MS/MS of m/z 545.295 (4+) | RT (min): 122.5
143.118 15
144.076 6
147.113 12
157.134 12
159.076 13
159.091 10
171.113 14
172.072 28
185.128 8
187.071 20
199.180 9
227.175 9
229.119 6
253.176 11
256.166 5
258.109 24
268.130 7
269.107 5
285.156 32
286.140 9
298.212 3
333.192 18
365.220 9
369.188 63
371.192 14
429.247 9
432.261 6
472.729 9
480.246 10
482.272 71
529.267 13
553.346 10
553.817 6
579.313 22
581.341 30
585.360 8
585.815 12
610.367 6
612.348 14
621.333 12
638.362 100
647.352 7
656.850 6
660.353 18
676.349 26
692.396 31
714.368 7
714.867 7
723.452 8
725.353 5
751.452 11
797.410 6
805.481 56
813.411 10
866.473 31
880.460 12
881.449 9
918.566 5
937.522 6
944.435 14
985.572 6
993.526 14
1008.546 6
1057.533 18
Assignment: RPDIVGLDAAILMHPM(+15.99)VWK
Reliability: 70%
Next best: RPDIVGLDAAILM(+15.99)HPMVWK - 30%
The site of the modification is ambiguous.
Organism: Bdellovibrio bacteriovorus
Identified fragments under the best match: 638.36 b6, 482.27 b4, 369.19 b3, 866.47 b8, 581.34 b5, 676.35 y5, 258.11 int DAA, 187.07 int DA, 1057.53 y8, 333.19 y2, 143.12 int GL-28, 612.35 y5-64, 171.11 int GL, 371.19 int LDAA, 159.08 int DA-28, 529.27 y8^2, 147.11 y1, 621.33 y10^2, 585.82 y9^2, 157.13 int AI-28, 751.45 b7, 159.09 imm. W, 813.41 y6, 553.35 a5, 472.73 y7^2, 227.18 int IL, 286.14 int GLD, 199.18 int IL-28, 723.45 a7, 185.13 int AI, 714.87 y12^2+i, 714.37 y12^2, 656.85 y11^2, 432.26 y3, 610.37 a6, 553.82 y9-64^2, 229.12 int DI, 937.52 b9, 1008.55 b10, 256.17 int AAI, 269.11 int MH, 298.21 int AIL

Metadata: The sample: organism: Bdellovibrio bacteriovorus; material: cells; extract: whole cell extract; method: Q Exactive, HCD, 120 min gradient. For digestion, trypsin was used. Fragmented using HCD.